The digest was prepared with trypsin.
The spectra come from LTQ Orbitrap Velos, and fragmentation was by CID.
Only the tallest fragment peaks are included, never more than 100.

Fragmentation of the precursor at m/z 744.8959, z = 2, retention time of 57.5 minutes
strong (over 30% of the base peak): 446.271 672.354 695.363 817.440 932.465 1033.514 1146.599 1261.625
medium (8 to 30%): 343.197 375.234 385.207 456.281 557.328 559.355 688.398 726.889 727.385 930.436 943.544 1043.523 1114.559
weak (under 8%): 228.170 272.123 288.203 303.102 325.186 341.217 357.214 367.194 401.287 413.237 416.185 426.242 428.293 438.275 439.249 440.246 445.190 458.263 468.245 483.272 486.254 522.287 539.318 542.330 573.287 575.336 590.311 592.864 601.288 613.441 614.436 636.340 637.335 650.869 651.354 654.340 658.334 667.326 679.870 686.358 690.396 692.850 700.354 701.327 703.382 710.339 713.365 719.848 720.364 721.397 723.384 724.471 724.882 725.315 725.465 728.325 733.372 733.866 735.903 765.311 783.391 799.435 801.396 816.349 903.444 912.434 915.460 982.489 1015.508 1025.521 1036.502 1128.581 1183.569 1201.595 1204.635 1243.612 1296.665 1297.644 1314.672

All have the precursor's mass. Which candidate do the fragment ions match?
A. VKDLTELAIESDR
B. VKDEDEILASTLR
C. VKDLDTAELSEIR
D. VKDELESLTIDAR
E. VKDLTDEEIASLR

The answer is VKDLTDEEIASLR, option E.

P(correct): 0.99
Ion assignments: [(1261.625, "y11"), (1033.514, "y9"), (817.440, "y7"), (932.465, "y8"), (695.363, "y12++"), (672.354, "b6"), (1146.599, "y10"), (446.271, "y4"), (559.355, "y5"), (688.398, "y6"), (375.234, "y3"), (1043.523, "b9"), (1114.559, "b10"), (557.328, "b5"), (456.281, "b4"), (343.197, "b3"), (930.436, "b8"), (1243.612, "y11-H2O"), (801.396, "b7"), (228.170, "b2"), (654.340, "b6-H2O"), (539.318, "b5-H2O"), (542.330, "y5-NH3"), (1314.672, "b12"), (686.358, "y12-H2O++"), (1015.508, "y9-H2O"), (1201.595, "b11"), (288.203, "y2"), (357.214, "int(KDL)"), (799.435, "y7-H2O"), (1128.581, "y10-H2O"), (912.434, "b8-H2O"), (325.186, "b3-H2O"), (783.391, "b7-H2O"), (1297.644, "b12-NH3"), (1025.521, "b9-H2O"), (1296.665, "b12-H2O"), (458.263, "int(KDLT)"), (438.275, "b4-H2O"), (445.190, "int(DLTD)")]